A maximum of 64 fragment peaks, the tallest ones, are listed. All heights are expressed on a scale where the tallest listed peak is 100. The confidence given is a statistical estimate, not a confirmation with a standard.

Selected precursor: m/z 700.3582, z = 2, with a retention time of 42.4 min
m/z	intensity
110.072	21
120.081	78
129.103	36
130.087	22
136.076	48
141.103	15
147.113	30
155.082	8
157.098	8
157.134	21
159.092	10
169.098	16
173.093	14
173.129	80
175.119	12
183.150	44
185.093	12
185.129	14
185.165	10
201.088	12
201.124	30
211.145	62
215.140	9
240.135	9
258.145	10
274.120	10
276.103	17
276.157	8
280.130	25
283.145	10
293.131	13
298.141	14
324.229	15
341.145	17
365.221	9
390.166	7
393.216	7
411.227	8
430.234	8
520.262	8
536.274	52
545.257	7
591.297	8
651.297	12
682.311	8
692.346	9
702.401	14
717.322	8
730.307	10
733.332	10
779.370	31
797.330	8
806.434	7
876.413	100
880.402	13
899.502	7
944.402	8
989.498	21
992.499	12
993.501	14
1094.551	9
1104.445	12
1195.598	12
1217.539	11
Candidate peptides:
- EAPLLPQDPYEK (prob. 99%)
PTMs: none; Precursor error: -0.9 ppm; Explained intensity: 39%; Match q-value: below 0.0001; Order taken from the database: E1-A2, P6-Q7, P9-Y10
Peak assignments: 129.103: y1-H2O | 130.087: y1-NH3 | 136.076: imm Y | 147.113: y1 | 173.093: a2 | 201.088: b2 | 258.145: y2-H2O | 276.157: y2 | 280.130: b3-H2O | 298.141: b3 | 324.229: internal PLL | 341.145: internal PQD | 390.166: internal PYE | 393.216: b4-H2O | 411.227: b4 | 536.274: y4 | 651.297: y5 | 730.307: internal PQDPYE | 876.413: y7 | 989.498: y8

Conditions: The digestion used trypsin. Acquired with HCD fragmentation.